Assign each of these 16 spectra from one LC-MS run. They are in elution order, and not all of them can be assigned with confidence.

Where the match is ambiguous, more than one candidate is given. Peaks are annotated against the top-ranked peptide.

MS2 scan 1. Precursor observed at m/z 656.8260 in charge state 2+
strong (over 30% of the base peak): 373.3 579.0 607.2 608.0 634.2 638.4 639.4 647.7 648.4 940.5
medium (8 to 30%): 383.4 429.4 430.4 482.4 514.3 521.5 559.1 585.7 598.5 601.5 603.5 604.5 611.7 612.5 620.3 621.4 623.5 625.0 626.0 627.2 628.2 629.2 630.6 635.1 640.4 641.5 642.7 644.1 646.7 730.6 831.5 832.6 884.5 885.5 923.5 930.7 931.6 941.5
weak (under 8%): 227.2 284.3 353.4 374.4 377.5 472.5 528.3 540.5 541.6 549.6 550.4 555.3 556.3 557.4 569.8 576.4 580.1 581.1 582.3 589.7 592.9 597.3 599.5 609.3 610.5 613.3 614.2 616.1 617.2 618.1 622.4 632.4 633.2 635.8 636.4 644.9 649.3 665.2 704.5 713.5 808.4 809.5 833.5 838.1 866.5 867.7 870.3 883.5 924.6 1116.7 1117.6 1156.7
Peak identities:
y(3) +TTR	377.5
y(4) +H	514.3
y(5) +S	601.5
y(6) +E	730.6
y(7) +T	831.5
y(8) +V	930.7
y(9) +E[Carbamidomethyl]	1116.7
y(9)^2	559.1
y(10)^2 +P	607.2
b(3) +VPE[Carbamidomethyl]	383.4
b(4) +V	482.4
y(6)-NH3	713.5
parent-H2O^2	647.7
y(7) iso1	832.6
y(8) iso1	931.6
First choice: VPE[Carbamidomethyl]VTESHTTR
Chance of being right: 0.40
Other candidates: none of these (prob. 0.60)

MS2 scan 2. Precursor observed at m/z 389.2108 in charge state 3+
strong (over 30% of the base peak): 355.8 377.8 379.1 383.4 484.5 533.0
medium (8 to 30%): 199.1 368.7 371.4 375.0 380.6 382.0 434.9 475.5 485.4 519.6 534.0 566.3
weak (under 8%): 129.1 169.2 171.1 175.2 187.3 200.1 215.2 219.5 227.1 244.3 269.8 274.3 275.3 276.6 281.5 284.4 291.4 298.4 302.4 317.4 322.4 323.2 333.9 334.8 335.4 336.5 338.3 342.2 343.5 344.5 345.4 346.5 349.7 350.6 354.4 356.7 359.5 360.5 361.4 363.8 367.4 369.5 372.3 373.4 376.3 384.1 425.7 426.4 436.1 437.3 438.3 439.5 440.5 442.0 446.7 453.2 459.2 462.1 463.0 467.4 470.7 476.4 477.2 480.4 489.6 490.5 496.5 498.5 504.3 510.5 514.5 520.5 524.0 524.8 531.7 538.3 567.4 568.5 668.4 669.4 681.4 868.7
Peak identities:
y(3) +H[Carbamidomethyl]PK	438.3
y(5) +TE	668.4
y(5)^2	334.8
y(7)^2 +SI	434.9
y(8)^2 +V	484.5
y(9)^2 +P	533.0
b(2) +TP	199.1
y(8)-H2O^2	475.5
a(2)	171.1
y(9)^3 or b(7)-H2O^2	355.8
parent-H2O^3	383.4
y(5) iso1	669.4
First choice: TPVSITEH[Carbamidomethyl]PK
Chance of being right: 0.70
Other candidates: none of these (prob. 0.30)

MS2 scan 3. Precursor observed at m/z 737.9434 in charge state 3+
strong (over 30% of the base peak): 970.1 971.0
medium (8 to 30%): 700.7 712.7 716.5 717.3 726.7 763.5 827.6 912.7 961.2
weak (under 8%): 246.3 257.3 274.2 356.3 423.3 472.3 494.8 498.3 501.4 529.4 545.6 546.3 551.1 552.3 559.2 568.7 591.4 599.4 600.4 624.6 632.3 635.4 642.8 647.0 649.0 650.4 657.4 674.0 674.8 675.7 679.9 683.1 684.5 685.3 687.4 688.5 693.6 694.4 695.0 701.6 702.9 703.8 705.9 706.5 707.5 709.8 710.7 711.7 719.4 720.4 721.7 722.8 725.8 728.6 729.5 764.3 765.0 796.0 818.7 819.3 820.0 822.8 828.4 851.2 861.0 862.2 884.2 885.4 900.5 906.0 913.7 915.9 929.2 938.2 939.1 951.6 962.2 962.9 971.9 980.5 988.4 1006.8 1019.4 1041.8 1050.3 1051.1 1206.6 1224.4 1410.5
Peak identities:
y(3) +HC[Carbamidomethyl]R	472.3
y(5) +GA	600.4
y(6) +E	729.5
y(9) +GSD	988.4
y(9)^2	494.8
y(12)^2 +C[Carbamidomethyl]M[Oxidation]D	705.9
y(13)^2 +D	763.5
y(14)^2 +Q	827.6
y(15)^2 +I	884.2
y(16)^2 +G	912.7
y(17)^2 +N[Deamidated]	970.1
y(18)^2 +C[Carbamidomethyl]	1050.3
y(18)^3	700.7
b(2) +LC[Carbamidomethyl]	274.2
b(5) +N[Deamidated]GI	559.2
b(10)	1224.4
y(17)-H2O^2 or y(17)-NH3^2	961.2
First choice: LC[Carbamidomethyl]N[Deamidated]GIQDC[Carbamidomethyl]M[Oxidation]DGSDEGAHC[Carbamidomethyl]R
Chance of being right: 0.85
Other candidates: none of these (prob. 0.15)

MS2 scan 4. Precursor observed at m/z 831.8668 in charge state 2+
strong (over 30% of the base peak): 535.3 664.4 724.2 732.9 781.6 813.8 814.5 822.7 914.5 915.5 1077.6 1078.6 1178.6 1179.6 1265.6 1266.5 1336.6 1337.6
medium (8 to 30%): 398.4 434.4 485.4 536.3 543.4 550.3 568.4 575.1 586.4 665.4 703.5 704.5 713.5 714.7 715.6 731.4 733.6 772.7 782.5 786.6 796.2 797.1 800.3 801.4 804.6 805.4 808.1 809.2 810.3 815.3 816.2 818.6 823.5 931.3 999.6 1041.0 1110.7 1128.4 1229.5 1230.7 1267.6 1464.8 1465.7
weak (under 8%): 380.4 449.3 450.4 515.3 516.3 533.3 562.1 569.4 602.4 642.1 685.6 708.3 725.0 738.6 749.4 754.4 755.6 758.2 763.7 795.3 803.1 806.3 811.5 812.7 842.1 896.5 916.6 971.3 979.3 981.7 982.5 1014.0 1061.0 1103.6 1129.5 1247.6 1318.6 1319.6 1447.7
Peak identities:
y(3) +SD[Carbamidomethyl]R	434.4
y(4) +T	535.3
y(5) +E	664.4
y(7) +SY	914.5
y(8) +Y	1077.6
y(9) +T	1178.6
y(10) +S	1265.6
y(11) +A	1336.6
y(12) +Q	1464.8
y(12)^2	732.9
y(13)^2 +P	781.6
b(4)	398.4
b(5) +S	485.4
b(6) +T	586.4
b(7) +Y	749.4
b(9) +SY	999.6
b(10) +E	1128.4
b(11) +T	1229.5
y(6)-NH3	810.3
y(7)-H2O	896.5
y(10)-H2O	1247.6
y(11)-H2O	1318.6
y(11)-NH3	1319.6
y(12)-NH3	1447.7
b(4)-H2O	380.4
b(6)-H2O	568.4
b(7)-H2O	731.4
b(10)-H2O	1110.7
parent-H2O^2	822.7
y(4) iso1	536.3
y(5) iso1	665.4
y(6)-NH3 iso1	811.5
y(7) iso1	915.5
y(8) iso1	1078.6
b(10) iso1	1129.5
y(9) iso1	1179.6
b(11) iso1	1230.7
y(10) iso1	1266.5
y(11) iso1	1337.6
y(12) iso1	1465.7
First choice: TPQASTYSYETSD[Carbamidomethyl]R
Chance of being right: 0.70
Other candidates: none of these (prob. 0.30)

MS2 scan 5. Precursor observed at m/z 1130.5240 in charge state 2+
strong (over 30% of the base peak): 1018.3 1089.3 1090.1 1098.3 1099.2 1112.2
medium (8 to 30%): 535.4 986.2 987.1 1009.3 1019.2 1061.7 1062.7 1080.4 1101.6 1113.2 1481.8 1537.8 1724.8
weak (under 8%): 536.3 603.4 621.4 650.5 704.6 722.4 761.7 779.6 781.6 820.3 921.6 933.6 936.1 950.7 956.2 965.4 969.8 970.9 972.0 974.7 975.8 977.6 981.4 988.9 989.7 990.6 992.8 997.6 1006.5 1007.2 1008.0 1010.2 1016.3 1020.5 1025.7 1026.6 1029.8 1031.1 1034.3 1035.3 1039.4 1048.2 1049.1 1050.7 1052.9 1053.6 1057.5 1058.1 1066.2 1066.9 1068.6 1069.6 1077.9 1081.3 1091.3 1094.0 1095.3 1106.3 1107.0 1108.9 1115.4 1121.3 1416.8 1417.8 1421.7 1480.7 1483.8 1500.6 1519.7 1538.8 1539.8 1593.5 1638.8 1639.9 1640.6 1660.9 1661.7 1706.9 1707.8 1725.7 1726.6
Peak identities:
y(5)	535.4
y(6) +D	650.5
y(14)	1480.7
y(15) +G	1537.8
y(16) +T	1638.8
y(20)^2	1018.3
y(21)^2 +S	1061.7
b(6)	621.4
b(7) +T	722.4
b(8) +G	779.6
b(10) +PG	933.6
b(14)	1421.7
b(17) +TSD	1724.8
y(15)-H2O	1519.7
y(20)-H2O^2	1009.3
b(6)-H2O	603.4
b(17)-H2O	1706.9
y(5) iso1	536.3
y(15) iso1	1538.8
y(16) iso1	1639.9
b(17) iso1	1725.7
First choice: HSPGEITGPGGHFM[Oxidation]TSDSSLTK at M+1
Chance of being right: 0.99

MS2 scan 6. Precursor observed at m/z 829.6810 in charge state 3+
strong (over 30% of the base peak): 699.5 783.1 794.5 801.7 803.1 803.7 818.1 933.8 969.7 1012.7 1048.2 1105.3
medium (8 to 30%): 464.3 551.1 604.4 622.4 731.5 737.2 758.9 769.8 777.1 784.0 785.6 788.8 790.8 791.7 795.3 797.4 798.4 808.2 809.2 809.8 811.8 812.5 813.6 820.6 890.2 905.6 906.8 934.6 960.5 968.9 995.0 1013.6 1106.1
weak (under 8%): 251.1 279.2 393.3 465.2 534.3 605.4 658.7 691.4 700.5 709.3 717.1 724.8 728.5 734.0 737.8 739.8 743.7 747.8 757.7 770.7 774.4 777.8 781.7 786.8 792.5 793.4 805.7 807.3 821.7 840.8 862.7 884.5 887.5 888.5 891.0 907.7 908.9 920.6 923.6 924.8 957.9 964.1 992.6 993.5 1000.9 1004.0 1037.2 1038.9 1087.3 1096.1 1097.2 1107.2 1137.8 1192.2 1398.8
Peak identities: no ion series assigned
First choice: unknown

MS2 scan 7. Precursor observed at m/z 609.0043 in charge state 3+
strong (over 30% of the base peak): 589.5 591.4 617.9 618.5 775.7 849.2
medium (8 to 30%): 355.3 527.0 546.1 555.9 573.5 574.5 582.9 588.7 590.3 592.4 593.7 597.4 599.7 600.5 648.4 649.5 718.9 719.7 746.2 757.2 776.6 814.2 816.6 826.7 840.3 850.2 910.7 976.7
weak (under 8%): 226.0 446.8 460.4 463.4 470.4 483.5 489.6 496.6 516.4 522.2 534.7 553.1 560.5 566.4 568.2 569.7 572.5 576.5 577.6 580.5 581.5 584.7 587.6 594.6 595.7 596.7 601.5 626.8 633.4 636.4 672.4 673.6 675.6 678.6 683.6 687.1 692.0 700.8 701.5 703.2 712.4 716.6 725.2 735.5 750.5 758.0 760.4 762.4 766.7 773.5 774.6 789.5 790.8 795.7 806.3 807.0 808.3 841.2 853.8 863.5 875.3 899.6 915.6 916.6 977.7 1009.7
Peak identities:
y(3) +VE[Carbamidomethyl]R	460.4
y(4) +L	573.5
y(5) +V	672.4
y(6) +T	773.5
y(7) +H	910.7
y(8) +V	1009.7
y(10)^2 +PQ	617.9
y(12)^2 +SD	718.9
y(13)^2 +L	775.7
y(14)^2 +F	849.2
b(5)	591.4
b(7) +PQ	816.6
b(8) +V	915.6
b(9)^2 +H	527.0
y(14)-H2O^2	840.3
y(4) iso1	574.5
b(5) iso1	592.4
First choice: KFLSDPQVHTVLVE[Carbamidomethyl]R
Chance of being right: 0.70
Other candidates: none of these (prob. 0.30)

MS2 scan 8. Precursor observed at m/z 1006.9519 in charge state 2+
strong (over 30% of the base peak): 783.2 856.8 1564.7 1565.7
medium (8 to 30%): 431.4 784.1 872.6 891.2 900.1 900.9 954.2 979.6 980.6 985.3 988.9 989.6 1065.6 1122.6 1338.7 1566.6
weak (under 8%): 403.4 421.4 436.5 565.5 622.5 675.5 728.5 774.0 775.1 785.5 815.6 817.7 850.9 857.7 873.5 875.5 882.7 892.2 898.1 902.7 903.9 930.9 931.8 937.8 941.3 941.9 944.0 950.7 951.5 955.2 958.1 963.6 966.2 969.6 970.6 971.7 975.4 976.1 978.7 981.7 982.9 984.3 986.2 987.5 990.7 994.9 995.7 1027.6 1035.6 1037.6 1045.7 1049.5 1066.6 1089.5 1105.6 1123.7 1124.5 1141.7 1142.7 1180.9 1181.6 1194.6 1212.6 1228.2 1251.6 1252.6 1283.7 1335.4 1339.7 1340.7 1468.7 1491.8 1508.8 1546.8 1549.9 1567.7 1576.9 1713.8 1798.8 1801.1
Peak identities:
y(4)	436.5
y(5) +E[Carbamidomethyl]	622.5
y(6) +Y	785.5
y(7) +S	872.6
y(8) +Y	1035.6
y(9) +S	1122.6
y(10) +E	1251.6
y(11) +S	1338.7
y(13) +PE	1564.7
y(13)^2	783.2
y(14)^2 +F	856.8
y(15) +S	1798.8
y(15)^2	900.1
b(6)	675.5
b(9) +SES	978.7
b(10) +Y	1141.7
y(9)-NH3	1105.6
y(13)-H2O	1546.8
b(4)-H2O	431.4
a(4)	421.4
b(10) iso1	1142.7
y(10) iso1	1252.6
y(11) iso1	1339.7
y(13) iso1	1565.7
First choice: ITSFPESESYSYE[Carbamidomethyl]TSTK
Chance of being right: 0.70
Other candidates: none of these (prob. 0.30)

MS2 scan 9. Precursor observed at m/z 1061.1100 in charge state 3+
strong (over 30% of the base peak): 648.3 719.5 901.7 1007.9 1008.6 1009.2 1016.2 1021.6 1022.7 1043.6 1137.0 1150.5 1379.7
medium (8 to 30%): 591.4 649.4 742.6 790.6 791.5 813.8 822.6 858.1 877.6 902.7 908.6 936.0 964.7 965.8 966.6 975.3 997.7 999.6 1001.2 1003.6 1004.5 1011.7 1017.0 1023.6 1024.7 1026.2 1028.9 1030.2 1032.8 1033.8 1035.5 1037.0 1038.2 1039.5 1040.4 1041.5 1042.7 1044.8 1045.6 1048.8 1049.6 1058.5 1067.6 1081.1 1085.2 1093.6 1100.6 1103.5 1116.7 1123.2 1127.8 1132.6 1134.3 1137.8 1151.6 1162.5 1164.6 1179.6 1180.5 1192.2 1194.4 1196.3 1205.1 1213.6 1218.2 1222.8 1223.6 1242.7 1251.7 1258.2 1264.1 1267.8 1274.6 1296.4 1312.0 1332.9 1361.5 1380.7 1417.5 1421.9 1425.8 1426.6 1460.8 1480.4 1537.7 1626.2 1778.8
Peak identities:
y(6)	591.4
y(7) +G	648.3
y(8) +A	719.5
y(9) +A	790.6
y(10) +S	877.6
y(12) +ES	1093.6
y(13) +S	1180.5
y(16)^2 +SDT	742.6
y(17)^2 +C[Carbamidomethyl]	822.6
y(18)^2 +A	858.1
y(19)^2 +S	901.7
y(21)^2 +TQ	1016.2
y(23)^2 +LE	1137.0
y(28)^2	1425.8
b(9)	908.6
b(10) +L	1021.6
b(11) +E	1150.5
b(12) +T	1251.7
b(13) +Q	1379.7
b(15) +SA	1537.7
b(19)^2	1001.2
b(23)^2	1196.3
b(11)-H2O	1132.6
y(7) iso1	649.4
b(11) iso1	1151.6
b(13) iso1	1380.7
First choice: GSDASDFDLLETQSAC[Carbamidomethyl]SDTSESSAAGGQGSSR at M+1
Chance of being right: 0.85
Other candidates: none of these (prob. 0.15)

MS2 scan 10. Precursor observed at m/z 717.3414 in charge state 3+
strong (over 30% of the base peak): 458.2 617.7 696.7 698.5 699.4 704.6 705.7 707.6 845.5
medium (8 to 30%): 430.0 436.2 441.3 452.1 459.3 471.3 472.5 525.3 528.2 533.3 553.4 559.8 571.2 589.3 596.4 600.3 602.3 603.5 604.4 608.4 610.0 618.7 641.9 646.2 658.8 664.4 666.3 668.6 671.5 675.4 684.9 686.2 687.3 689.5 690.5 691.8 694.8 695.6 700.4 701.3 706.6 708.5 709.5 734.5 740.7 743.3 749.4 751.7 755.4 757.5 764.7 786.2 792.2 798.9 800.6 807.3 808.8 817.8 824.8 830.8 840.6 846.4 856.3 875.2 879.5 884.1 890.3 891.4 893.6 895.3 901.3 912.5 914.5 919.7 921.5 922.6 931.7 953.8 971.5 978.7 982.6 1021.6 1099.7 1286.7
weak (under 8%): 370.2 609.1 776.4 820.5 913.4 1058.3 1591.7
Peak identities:
y(9)^2	553.4
y(10)^2 +E	617.7
y(11)^2 +G	646.2
y(12)^2 +T	696.7
b(4)	525.3
b(6) +TM	757.5
y(3)-H2O	370.2
b(5)-H2O	608.4
y(4)-NH3 or b(8)^2	458.2
First choice: FTYLTMTGEEVELC[Carbamidomethyl]SRGR at M+1
Chance of being right: 0.75
Other candidates: none of these (prob. 0.25)

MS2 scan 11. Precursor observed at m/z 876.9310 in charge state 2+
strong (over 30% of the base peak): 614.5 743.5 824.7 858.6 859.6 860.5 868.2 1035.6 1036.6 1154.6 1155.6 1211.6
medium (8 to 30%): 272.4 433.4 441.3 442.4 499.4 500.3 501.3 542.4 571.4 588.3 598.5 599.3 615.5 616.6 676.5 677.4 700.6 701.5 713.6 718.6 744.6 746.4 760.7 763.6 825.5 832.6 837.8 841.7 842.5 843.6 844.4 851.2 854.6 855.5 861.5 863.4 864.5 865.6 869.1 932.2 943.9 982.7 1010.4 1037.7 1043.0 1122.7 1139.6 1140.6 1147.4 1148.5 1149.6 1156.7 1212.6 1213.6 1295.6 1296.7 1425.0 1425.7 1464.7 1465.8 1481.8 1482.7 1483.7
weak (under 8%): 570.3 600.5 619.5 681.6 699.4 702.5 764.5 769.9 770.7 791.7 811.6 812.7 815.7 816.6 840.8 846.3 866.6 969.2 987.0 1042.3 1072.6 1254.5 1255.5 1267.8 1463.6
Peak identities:
y(2) +PR	272.4
y(5) +GGI	499.4
y(6) +N[Deamidated]	614.5
y(7) +E	743.5
y(9) +YE	1035.6
y(10) +L	1148.5
y(11) +F	1295.6
y(12) +E	1425.0
b(6)	718.6
b(9) +YEE	1139.6
b(10) +N[Deamidated]	1254.5
b(13) +GGI	1481.8
b(4)-NH3	441.3
b(5)-NH3	588.3
b(6)-H2O	700.6
b(6)-NH3	701.5
b(7)-NH3	864.5
b(13)-H2O	1463.6
b(13)-NH3	1464.7
parent-H2O^2	868.2
y(6) iso1	615.5
b(6)-NH3 iso1	702.5
y(7) iso1	744.6
y(9) iso1	1036.6
b(9) iso1	1140.6
y(10) iso1	1149.6
b(10) iso1	1255.5
y(11) iso1	1296.7
b(13)-NH3 iso1	1465.8
b(13) iso1	1482.7
First choice: QTVEFLYEEN[Deamidated]GGIPR
Chance of being right: 0.98

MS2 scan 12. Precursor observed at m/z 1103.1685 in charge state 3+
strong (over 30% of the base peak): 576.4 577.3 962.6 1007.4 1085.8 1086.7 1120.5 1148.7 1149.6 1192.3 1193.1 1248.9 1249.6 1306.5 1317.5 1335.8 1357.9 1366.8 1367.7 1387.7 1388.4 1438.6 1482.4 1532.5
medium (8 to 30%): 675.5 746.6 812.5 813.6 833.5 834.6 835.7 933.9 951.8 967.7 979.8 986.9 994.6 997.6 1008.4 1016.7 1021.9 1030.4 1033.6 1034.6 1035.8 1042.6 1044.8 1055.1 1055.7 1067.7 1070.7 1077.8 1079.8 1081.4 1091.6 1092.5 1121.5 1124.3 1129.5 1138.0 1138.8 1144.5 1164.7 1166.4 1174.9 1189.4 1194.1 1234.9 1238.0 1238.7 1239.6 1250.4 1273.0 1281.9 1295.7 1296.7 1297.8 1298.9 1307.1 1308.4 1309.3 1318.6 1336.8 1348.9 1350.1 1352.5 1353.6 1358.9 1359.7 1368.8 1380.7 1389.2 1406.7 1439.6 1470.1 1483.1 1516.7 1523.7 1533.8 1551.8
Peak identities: no ion series assigned
First choice: no confident match

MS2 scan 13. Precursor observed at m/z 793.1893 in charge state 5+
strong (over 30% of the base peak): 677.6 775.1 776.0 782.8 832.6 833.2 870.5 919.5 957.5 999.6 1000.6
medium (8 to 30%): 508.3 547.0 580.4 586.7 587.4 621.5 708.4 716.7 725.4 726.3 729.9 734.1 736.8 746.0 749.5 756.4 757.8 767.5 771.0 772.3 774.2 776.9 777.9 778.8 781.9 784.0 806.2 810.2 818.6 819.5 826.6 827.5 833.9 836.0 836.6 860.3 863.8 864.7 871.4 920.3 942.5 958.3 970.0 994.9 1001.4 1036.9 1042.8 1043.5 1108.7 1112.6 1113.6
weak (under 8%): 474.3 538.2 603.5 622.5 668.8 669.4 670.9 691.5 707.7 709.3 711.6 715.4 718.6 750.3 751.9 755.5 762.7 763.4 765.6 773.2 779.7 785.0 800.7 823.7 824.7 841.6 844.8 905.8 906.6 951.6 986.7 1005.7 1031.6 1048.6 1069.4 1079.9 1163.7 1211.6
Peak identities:
y(17)^2	1005.7
y(20)^2 +TQS	1163.7
y(23)^3 +IVA	870.5
y(24)^3 +F	919.5
y(25)^3 +N	957.5
y(26)^3 +Q	1000.6
b(4)	508.3
b(5) +L	621.5
b(6) +S	708.4
b(7) +Q	836.6
b(9)^2 +QQ	547.0
b(11)^2 +NF	677.6
b(12)^2 +I	734.1
y(7)-H2O	841.6
b(6)-NH3	691.5
b(5) iso1	622.5
b(6) iso1	709.3
First choice: HQELLSQQQNFIVATQSAQSFLDQHSHN[Deamidated]LTPEER
Chance of being right: 0.10
Other candidates: HQELLSQQQNFIVATQSAQSFLDQHSHNLTPEER at M+1 (prob. 0.10); HQELLSQQQN[Deamidated]FIVATQSAQSFLDQHSHNLTPEER (prob. 0.10); none of these (prob. 0.70)

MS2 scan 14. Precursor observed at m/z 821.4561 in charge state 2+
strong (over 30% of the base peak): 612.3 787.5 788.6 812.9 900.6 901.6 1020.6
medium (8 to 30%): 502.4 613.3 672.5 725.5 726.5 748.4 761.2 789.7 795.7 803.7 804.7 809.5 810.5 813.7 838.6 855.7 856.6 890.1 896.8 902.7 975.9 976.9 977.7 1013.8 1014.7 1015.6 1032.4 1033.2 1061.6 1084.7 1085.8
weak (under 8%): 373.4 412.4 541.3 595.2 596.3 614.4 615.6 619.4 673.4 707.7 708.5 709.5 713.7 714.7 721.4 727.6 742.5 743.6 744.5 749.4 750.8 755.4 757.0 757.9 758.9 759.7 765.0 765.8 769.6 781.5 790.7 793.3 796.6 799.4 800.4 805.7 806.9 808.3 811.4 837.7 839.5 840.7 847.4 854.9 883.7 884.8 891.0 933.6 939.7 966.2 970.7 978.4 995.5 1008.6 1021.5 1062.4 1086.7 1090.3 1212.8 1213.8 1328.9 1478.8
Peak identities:
y(3) +LLK	373.4
y(4) +E	502.4
y(6) +GL	672.5
y(7) +N[Deamidated]	787.5
y(8) +L	900.6
y(9) +L	1013.8
y(10) +A	1084.7
y(11) +Q	1212.8
b(7)	742.5
b(8) +L	855.7
b(9) +N[Deamidated]	970.7
y(7)-H2O	769.6
b(5)-NH3	541.3
b(6)-NH3	612.3
b(7)-NH3	725.5
b(8)-NH3	838.6
b(14)-NH3	1478.8
parent-H2O^2	812.9
b(6)-NH3 iso1	613.3
b(7)-NH3 iso1	726.5
y(7) iso1	788.6
b(8)-NH3 iso1	839.5
y(10) iso1	1085.8
y(11) iso1	1213.8
First choice: QSVDQALLN[Deamidated]GLELLK
Chance of being right: 0.95

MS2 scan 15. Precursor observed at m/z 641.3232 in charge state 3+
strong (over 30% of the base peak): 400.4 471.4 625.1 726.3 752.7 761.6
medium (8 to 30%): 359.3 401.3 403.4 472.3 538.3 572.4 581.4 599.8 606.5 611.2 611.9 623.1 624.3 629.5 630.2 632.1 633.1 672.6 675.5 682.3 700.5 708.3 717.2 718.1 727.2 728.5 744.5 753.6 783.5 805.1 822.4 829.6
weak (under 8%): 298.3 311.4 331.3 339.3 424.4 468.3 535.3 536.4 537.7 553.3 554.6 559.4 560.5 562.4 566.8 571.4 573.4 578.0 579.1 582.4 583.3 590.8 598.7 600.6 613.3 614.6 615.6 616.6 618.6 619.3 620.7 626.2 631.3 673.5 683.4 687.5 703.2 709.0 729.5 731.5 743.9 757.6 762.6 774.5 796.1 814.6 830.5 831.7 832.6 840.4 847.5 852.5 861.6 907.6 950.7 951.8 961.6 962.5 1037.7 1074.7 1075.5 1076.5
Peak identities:
y(3) +PQR	400.4
y(4) +A	471.4
y(5) +T	572.4
y(6) +Q	700.5
y(7) +F	847.5
y(10)^2 +C[Carbamidomethyl]EL	625.1
b(9)^2	538.3
b(10)^2 +F	611.9
b(12)^2 +QT	726.3
y(7)-H2O	829.6
y(3) iso1	401.3
First choice: LM[Oxidation]AQ[Deamidated]VLC[Carbamidomethyl]ELFQTAPQR
Chance of being right: 0.50
Other candidates: LM[Oxidation]AQVLC[Carbamidomethyl]ELFQTAPQR at M+1 (prob. 0.15); none of these (prob. 0.35)

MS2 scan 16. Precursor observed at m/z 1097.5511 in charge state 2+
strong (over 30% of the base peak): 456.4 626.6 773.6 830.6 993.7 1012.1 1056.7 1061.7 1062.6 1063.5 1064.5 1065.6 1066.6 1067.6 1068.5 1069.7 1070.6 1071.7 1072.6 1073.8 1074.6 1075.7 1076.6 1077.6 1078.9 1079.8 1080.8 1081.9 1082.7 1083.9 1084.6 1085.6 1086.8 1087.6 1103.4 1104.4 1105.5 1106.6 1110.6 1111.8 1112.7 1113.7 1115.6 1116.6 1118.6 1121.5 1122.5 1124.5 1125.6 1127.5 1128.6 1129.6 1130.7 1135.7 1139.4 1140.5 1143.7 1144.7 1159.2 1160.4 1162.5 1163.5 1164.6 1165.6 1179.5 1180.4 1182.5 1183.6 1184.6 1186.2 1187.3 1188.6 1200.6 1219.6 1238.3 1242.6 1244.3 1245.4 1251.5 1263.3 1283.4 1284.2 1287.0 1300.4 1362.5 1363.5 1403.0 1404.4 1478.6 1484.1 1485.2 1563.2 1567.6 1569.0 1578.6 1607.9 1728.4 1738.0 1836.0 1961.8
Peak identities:
y(4)	456.4
y(6) +GL	626.6
y(7) +F	773.6
y(8) +G	830.6
y(9) +Y	993.7
y(14)	1607.9
b(10)	1200.6
b(15)	1738.0
First choice: EPFVLEENEIYGFGLPSPR at M+1
Chance of being right: 0.80
Other candidates: none of these (prob. 0.20)

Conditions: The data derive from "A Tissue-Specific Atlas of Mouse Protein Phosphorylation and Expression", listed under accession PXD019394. Taxon: Mus musculus. Conditions of this sample: run type: fraction series; material: brain; extract: whole proteome, in-gel tryptic digest; fraction: 1. Cleaved with trypsin. The fragmentation method was CID, and the measurements were made on LTQ Orbitrap. Fragment m/z values are accurate only to about 0.5.